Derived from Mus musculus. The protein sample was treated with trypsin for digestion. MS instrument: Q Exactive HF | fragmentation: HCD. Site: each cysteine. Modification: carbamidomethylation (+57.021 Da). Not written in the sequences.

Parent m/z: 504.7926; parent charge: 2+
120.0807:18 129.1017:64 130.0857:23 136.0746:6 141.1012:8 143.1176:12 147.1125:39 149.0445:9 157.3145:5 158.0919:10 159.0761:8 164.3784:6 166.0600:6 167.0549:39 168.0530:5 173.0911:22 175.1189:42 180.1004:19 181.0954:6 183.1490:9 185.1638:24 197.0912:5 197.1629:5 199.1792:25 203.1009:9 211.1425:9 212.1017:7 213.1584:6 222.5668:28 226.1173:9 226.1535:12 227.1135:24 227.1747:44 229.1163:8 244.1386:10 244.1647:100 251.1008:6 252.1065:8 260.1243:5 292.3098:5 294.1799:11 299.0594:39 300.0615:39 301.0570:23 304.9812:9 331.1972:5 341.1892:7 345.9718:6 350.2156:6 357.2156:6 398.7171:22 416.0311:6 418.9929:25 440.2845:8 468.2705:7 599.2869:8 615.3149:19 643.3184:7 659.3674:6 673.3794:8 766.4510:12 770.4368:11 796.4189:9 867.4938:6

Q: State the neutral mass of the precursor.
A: Using (m/z − 1.00728) × 2, the mass is 1007.571 Da.

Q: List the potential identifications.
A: LVHNLTSPK (0.98)

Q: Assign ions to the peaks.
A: 244.1647 is y2, 129.1017 is y1-H2O, 147.1125 is y1, 185.1638 is a2, 130.0857 is y1-NH3, 398.7171 is y7^2, 226.1535 is y2-H2O, 796.4189 is y7, 213.1584 is b2, 350.2156 is b3, 659.3674 is y6, 331.1972 is y3